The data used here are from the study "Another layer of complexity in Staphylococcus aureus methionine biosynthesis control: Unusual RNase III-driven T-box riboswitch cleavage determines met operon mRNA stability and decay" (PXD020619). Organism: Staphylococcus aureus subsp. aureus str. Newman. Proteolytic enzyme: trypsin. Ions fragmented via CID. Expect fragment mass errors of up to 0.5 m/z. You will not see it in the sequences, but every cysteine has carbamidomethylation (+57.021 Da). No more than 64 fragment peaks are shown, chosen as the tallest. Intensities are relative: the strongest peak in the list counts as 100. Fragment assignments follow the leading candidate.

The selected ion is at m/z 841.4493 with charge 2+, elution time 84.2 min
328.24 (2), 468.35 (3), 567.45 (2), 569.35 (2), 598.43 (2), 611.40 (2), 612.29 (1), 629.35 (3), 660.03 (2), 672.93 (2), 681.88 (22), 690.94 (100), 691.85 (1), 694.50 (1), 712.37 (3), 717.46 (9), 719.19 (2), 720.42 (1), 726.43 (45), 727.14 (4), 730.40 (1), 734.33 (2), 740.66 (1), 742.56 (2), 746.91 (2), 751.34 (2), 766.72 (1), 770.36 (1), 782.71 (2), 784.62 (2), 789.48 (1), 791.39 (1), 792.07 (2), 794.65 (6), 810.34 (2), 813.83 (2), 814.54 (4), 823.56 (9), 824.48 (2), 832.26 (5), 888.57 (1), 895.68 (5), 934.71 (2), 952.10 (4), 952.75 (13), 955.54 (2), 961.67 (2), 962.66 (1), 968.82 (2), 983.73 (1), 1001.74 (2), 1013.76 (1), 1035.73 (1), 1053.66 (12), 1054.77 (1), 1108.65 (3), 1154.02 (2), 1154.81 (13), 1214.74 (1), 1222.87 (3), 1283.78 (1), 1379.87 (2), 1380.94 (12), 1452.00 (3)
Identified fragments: y4 (468.35); b6 (629.35); y13-H2O++ or y6 (681.88); y13++ (690.94); b7-H2O (712.37); y14-H2O++ (717.46); y14++ (726.43); y15++ (792.07); y7 (794.65); y8 (895.68); y9 (952.75); y10 (1053.66); y10 iso1 (1054.77); y11 (1154.81); y13 (1380.94); y14 (1452.00)
Putative IDs:
- VMAPETTGTINVEALK[Label:13C(6)15N(2)] (firm, 99%)
Modifications: a heavy SILAC label on K16 | Monoisotopic mass: 1680.8848 Da | Precursor error: -0.4 ppm | Cleavages seen: 9 of 15 | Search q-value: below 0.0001 | From protein: Ribonuclease Z (rnz, A6QH51) | Position in protein: 150-165 | Protein's organism: Staphylococcus aureus | Observed mass: 1680.884 Da